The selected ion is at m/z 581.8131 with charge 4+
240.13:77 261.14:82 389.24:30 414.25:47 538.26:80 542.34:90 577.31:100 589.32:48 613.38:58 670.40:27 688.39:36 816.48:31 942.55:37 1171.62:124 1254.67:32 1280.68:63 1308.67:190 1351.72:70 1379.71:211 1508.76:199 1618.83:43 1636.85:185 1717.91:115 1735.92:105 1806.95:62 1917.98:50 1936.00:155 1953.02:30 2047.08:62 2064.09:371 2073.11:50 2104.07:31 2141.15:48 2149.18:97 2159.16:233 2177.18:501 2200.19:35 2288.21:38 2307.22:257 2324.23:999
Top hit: REKKAGSGKNDHAEKVAEKLE 99%
Matched intensity: 87% | Backbone bonds with an ion: 15 of 20 | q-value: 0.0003 | Taxon: Homo sapiens | Measured neutral mass: 2323.223 Da | Order not shown by the fragments: R1-K3, S7-K9, N10-D11
Fragment ions:
prec	2324.23
b(20)	2177.18
b(19)	2064.09
b(20)-H2O	2159.16
b(13)	1379.71
b(14)	1508.76
b(12)	1308.67
b(15)	1636.85
b(18)	1936.00
b(11)	1171.62
b(16)-H2O	1717.91
b(16)	1735.92
y(10)++	577.31
a(20)	2149.18
b(4)	542.34
y(2)	261.14
a(13)	1351.72
a(12)	1280.68
b(17)	1806.95
b(19)-NH3	2047.08
b(5)	613.38
b(18)-H2O	1917.98
y(5)	589.32
b(3)	414.25
b(15)-H2O	1618.83
b(9)	942.55
y(6)	688.39
y(7)	816.48
y(3)	389.24
b(6)	670.40

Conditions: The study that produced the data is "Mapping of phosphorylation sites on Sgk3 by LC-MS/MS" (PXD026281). The material is from Homo sapiens. Affinity- and ion-exchange-purified Sgk3 was reduced, alkylated with iodoacetamide, digested with GluC in urea/ammonium bicarbonate, and desalted on C18 stagetips. Nano-LC on a C18 column with a 60 min gradient, then data-dependent HCD on a Q Exactive HF or HF-X. Sample details: strain: HEK 293T cells (expression host); material: purified recombinant Sgk3 protein; extract: GluC digest. Cleavage enzyme: Glu-C. Multiply charged fragments may be listed at their singly charged m/z, since the data were charge-deconvoluted.